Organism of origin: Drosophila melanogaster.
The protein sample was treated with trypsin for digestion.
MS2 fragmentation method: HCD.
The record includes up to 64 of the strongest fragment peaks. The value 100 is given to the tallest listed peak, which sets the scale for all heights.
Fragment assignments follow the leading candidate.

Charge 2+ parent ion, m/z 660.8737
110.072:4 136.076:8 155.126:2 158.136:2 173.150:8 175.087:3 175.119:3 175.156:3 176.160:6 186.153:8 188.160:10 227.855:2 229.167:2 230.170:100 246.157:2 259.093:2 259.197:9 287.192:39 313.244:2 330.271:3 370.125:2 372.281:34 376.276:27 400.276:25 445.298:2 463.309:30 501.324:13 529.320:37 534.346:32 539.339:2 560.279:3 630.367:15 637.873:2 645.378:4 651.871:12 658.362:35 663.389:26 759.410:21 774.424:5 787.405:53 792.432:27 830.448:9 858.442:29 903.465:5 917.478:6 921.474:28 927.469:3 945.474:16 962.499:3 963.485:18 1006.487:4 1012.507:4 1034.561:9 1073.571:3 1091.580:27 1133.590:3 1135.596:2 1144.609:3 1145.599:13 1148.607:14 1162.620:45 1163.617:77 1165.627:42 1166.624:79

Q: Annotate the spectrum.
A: {"y1 +K[TMT6plex]": 376.28, "y2 +S": 463.31, "y3 +A": 534.35, "y4 +E": 663.39, "y5 +E": 792.43, "y6 +E": 921.47, "y7 +I": 1034.56, "b1 +[TMT6plex]-G": 287.19, "b2 +I": 400.28, "b3 +E": 529.32, "b4 +E": 658.36, "b5 +E": 787.41, "b6 +A": 858.44, "b7 +S": 945.47, "y2-H2O": 445.30, "y4-H2O": 645.38, "y5-H2O": 774.42, "y6-H2O": 903.47, "b7-H2O": 927.47, "a1": 259.20, "a2": 372.28, "a3": 501.32, "a4": 630.37, "a5": 759.41, "a6": 830.45, "a7": 917.48, "precursor-H2O++": 651.87, "EE internal": 259.09, "cleaved tag": 230.17}

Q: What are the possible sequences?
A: [TMT6plex]-GIEEEASK[TMT6plex] (0.99)

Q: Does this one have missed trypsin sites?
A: Missed sites: 0.

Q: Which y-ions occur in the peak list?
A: y1, y2, y3, y4, y5, y6 and y7.

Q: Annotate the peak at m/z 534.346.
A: The annotation at m/z 534.346 is y3, which stands for the last 3 residues (ASK), charge 1+.